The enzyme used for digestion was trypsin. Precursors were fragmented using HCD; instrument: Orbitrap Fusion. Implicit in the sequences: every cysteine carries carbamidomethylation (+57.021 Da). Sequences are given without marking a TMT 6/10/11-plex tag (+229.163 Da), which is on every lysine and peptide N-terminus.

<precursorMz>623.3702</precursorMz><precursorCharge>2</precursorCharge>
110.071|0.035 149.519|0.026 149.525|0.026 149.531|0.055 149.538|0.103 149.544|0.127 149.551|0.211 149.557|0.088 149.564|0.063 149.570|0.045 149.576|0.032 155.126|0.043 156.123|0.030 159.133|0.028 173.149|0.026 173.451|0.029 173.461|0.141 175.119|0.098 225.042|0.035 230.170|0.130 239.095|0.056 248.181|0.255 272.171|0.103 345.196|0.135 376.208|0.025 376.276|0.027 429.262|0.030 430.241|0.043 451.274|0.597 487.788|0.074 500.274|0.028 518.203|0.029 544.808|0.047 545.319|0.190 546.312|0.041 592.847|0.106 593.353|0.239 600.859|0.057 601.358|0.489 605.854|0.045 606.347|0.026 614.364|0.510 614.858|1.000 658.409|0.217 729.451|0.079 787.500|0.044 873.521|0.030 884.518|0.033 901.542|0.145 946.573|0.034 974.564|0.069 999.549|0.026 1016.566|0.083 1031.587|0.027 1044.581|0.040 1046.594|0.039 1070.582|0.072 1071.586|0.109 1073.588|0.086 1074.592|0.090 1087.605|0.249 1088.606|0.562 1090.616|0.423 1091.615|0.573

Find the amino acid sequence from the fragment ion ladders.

Converting the precursor at m/z 623.3702 (2+) to neutral mass gives 1244.726 Da.

y-ion ladder, read starting at the C-terminus, from H2O plus a proton (19.018):
y1 175.119: +156.101 = R
y2 272.171: +97.052 = P
y4 430.241: +158.070 = tentatively A + S, or G + T, order unknown
y5 787.500: +357.259 = K(+229.16)
y6 901.542: +114.042 = N
Going from the last y ion to the whole peptide (MH+): 344.19 = D with the terminal +229.16

b series, N-terminal end first, starting from the mass of a proton (1.007):
b1 345.196: +344.189 = D with the terminal +229.16
b(n) 873.521: +528.325 = an unread stretch
b(n) 974.564: +101.043 = T
From the last b ion to the whole peptide (MH+, less water): 253.16 = tentatively P + R, order unknown

b 873.521 plus y 430.241 differs from the neutral mass plus two protons by 57.02 = G

So the match is DNKGTPR, and its mass works out to 1244.724 Da.

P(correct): 0.99
Identified fragments:
  175.119 y1
  230.170 tag ion
  272.171 y2
  345.196 b1
  430.241 y4
  451.274 y6^2
  487.788 b5^2
  614.364 p-H2O^2
  614.858 p-NH3^2
  787.500 y5
  873.521 b4
  884.518 y6-NH3
  901.542 y6
  946.573 a5
  974.564 b5